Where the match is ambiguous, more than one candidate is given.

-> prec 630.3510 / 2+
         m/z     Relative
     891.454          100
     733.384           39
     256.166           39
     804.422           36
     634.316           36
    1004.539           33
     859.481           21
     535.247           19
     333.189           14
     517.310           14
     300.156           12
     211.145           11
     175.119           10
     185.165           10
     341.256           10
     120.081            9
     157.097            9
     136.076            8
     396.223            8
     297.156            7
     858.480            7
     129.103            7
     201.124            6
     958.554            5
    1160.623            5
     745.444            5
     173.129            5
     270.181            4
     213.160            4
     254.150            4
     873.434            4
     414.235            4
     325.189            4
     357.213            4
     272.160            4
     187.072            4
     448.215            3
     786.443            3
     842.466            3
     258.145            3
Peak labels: 175.119 y1, 333.189 y3, 448.215 y4, 535.247 y5, 634.316 y6, 733.384 y7, 804.422 y8, 891.454 y9, 1004.539 y10, 1160.623 y12, 157.097 b2, 256.166 b3, 129.103 a2, 173.129 internal IS-CO, 185.165 internal VI-CO, 187.072 internal DA, 201.124 internal IS, 213.160 internal VI, 254.150 internal ISA-H2O, 258.145 internal SAV, 270.181 internal GVI, 272.160 internal ISA, 357.213 internal GVIS
First choice: VGVISAVVSDASR (0.99)
Modified residues: none
Calculated mass: 1258.6881 Da
Taxon: Trypanosoma brucei
Precursor neutral mass: 1258.687 Da
Stretches of unproven order: A11-S12

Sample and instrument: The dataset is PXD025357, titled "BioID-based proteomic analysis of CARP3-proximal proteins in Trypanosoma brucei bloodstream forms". Material from Trypanosoma brucei was analysed. The protease here was trypsin. MS/MS acquired on Q Exactive. These are deconvoluted peaks, so an ion of higher charge, the precursor included, can appear at its 1+ m/z.